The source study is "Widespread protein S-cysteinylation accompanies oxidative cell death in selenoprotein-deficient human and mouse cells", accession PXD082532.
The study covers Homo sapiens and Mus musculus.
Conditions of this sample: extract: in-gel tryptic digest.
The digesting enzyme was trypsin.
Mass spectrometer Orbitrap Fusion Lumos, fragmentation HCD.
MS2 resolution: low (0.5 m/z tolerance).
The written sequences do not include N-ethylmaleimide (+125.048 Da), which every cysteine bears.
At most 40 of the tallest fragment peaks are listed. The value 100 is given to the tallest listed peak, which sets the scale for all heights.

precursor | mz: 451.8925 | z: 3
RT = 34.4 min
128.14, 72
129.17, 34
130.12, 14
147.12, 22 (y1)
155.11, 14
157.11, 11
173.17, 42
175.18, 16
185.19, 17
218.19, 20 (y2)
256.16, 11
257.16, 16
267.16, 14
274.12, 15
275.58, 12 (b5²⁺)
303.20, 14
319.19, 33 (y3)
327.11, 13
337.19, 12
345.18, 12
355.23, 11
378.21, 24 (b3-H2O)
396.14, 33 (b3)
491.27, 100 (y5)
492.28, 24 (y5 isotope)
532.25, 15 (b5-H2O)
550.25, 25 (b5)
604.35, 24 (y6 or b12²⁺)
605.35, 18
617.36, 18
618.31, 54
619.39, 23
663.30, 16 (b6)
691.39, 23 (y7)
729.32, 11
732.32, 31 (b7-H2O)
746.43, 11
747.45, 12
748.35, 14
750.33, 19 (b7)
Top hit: [Acetyl]-SEHPGLSIGDTAK - 0.85; another sequence or form - 0.15
Elemental formula: C57H92N16O22
Mass error: -1.1 ppm
Matched intensity: 46%
Bond coverage: 8 of 12
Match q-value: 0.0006
Protein's organism: Homo sapiens
Stretches of unproven order: S1-H3, P4-G5, G9-D10